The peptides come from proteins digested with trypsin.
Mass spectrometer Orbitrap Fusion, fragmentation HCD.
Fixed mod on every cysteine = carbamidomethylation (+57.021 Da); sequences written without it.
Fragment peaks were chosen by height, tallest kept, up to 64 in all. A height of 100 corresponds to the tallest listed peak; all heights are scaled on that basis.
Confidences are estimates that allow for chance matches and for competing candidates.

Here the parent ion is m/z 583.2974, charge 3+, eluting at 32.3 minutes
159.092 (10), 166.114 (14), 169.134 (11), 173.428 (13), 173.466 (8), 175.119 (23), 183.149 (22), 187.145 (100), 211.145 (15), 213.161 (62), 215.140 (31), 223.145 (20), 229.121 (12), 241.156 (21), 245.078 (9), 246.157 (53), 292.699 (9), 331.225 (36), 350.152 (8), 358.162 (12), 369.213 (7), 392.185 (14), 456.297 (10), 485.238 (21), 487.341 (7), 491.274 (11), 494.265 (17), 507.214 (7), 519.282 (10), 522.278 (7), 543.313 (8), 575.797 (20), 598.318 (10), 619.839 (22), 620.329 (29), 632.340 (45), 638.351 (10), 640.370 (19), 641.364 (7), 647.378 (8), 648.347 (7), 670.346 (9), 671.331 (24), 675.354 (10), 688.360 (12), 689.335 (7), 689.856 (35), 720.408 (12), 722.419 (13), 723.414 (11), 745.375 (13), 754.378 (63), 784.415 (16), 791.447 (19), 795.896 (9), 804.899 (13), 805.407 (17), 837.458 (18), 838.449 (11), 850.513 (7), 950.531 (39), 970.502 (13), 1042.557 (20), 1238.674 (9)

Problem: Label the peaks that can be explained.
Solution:
175.119 → y1 +R
331.225 → y2 +R
166.114 → y2 2+
688.360 → y6
494.265 → y8 2+ +WI
575.797 → y9 2+ +Y
632.340 → y10 2+ +L
689.856 → y11 2+ +D
754.378 → y12 2+ +E
804.899 → y13 2+ +T
241.156 → b2 +(+26.02)-IT
485.238 → b4 +ED
598.318 → b5 +L
670.346 → y6-H2O
671.331 → y6-NH3
784.415 → y7-NH3
970.502 → y8-NH3
745.375 → y12-H2O 2+
795.896 → y13-H2O 2+
223.145 → b2-H2O
213.161 → a2
229.121 → int(DL)
245.078 → int(ED)
350.152 → int(YW)
358.162 → int(EDL)
392.185 → int(DLY)
159.092 → imm. W
805.407 → y13 2+ iso1

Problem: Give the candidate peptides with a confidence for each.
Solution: (+26.02)-ITEDLYWIGANDRR
Chance of being right: 85%

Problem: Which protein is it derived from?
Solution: Metallo-beta-lactamase domain protein (HMPREF0397_1186, D5RDA1), residues 7 to 20.

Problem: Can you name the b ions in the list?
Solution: b2, b4 and b5.

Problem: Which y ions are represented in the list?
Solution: y1, y2, y6, y8, y9, y10, y11, y12 and y13.

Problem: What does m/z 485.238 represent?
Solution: The ion b4 gives the peak at m/z 485.238; it corresponds to the first 4 residues (ITED), charge 1+.